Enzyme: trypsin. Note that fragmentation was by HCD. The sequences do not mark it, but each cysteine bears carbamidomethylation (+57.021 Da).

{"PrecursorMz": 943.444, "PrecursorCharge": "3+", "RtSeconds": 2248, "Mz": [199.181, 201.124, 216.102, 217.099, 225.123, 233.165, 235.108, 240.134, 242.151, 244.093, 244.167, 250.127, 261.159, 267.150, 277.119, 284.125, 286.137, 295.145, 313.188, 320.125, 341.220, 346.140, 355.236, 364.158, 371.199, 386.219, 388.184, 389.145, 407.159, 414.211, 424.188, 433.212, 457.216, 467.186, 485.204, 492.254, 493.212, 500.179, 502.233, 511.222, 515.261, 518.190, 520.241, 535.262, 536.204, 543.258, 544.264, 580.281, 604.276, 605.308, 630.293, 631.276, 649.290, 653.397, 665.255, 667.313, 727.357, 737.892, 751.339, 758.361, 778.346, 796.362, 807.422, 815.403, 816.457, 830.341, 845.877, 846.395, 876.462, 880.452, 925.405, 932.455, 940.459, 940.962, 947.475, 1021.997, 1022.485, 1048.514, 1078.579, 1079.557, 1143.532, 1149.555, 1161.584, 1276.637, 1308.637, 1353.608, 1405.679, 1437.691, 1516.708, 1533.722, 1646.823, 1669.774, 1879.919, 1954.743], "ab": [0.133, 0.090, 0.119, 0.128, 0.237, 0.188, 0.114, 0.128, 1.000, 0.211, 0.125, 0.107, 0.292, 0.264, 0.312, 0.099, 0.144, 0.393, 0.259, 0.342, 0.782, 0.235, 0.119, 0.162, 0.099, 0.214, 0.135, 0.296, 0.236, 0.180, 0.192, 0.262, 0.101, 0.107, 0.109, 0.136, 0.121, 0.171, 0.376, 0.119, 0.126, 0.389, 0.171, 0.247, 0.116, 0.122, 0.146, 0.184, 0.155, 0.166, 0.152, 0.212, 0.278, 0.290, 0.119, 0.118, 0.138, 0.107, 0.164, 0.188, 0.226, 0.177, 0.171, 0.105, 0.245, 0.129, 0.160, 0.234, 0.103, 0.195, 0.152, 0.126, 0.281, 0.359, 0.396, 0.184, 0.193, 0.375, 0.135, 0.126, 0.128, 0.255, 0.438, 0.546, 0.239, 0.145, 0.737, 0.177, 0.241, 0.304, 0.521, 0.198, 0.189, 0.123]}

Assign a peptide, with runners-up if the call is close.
{"GGLWEGGEYPLTMEFTEDYPSKPPK": 0.99}

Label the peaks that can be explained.
244.167 = y_2; 341.220 = y_3; 386.219 = a_4; 414.211 = b_4; 515.261 = a_5; 543.258 = b_5; 653.397 = y_6; 816.457 = y_7; 940.459 = y_16²⁺; 940.962 = y_16²⁺ isotope; 1021.997 = y_17²⁺; 1143.532 = y_20²⁺; 1161.584 = y_10; 1308.637 = y_11; 1437.691 = y_12; 1669.774 = y_14; 1879.919 = y_16

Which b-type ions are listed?
b4 and b5.